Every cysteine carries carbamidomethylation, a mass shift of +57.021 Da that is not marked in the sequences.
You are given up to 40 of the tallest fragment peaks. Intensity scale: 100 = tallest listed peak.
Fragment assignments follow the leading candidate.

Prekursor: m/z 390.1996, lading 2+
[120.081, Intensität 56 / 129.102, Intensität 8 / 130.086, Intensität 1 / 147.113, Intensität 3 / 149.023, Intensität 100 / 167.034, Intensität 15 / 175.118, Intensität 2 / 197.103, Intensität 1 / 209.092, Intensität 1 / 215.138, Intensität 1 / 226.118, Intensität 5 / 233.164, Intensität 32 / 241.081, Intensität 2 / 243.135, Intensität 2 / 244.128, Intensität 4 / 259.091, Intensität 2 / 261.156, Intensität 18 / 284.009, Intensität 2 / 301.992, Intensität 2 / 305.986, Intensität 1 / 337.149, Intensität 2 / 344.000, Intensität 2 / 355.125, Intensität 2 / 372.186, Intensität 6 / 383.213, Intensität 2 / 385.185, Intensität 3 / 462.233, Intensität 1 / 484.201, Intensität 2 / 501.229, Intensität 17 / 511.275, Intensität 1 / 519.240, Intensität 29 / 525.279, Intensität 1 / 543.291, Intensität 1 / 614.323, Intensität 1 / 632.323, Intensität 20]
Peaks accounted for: y1 +K at 147.113, y5 at 632.323, b2 +FL at 261.156, b4 +EE at 519.240, y1-H2O at 129.102, y1-NH3 at 130.086, y2-NH3 at 244.128, y5-H2O at 614.323, b3-H2O at 372.186, b4-H2O at 501.229, a2 at 233.164, internal LE-CO at 215.138, internal EE-H2O at 241.081, internal LE at 243.135, internal EE at 259.091, immonium F at 120.081
Interpretation: FLEENK (confidence 45%); else FIEENK (confidence 45%)

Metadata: Organism of origin: Homo sapiens. Fragmentation by HCD.